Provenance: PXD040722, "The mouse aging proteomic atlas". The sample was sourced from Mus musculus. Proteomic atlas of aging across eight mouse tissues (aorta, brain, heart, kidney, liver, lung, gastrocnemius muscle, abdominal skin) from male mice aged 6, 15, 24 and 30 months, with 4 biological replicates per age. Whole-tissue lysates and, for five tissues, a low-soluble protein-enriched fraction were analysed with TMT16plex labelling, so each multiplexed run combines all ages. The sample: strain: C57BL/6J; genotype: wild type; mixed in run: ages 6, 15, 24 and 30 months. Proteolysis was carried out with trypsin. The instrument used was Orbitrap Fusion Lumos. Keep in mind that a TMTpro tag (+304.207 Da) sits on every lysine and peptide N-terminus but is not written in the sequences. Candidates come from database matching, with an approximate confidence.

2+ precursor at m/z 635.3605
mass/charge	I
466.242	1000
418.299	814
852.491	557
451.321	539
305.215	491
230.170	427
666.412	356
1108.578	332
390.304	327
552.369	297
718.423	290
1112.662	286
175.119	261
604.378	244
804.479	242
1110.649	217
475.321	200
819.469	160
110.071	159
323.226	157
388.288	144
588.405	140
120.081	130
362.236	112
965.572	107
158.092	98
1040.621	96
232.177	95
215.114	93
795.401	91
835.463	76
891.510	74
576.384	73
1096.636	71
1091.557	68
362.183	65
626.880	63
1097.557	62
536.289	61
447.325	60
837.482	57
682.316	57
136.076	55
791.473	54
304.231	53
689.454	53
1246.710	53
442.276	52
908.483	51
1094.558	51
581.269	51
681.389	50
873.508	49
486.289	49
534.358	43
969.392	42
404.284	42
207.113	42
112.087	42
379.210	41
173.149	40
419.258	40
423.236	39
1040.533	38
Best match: GIITDSFGR [low]; else GILTDSFGR [low]
I/L variants: identical fragment masses.
Precursor neutral mass: 1268.706 Da
Fragment matches for the leading candidate:
| m/z | ion |
|---|---|
| 112.087 | Imm-R-NH3 |
| 120.081 | Imm-F |
| 158.092 | y1-NH3 |
| 175.119 | y1 |
| 215.114 | y2-NH3 |
| 305.215 | cleaved tag |
| 362.183 | y3-NH3 |
| 362.236 | b1 |
| 379.210 | y3 |
| 447.325 | a2 |
| 466.242 | y4 |
| 475.321 | b2 |
| 581.269 | y5 |
| 588.405 | b3 |
| 682.316 | y6 |
| 689.454 | b4 |
| 795.401 | y7 |
| 804.479 | b5 |
| 873.508 | b6-H2O |
| 891.510 | b6 |
| 908.483 | y8 |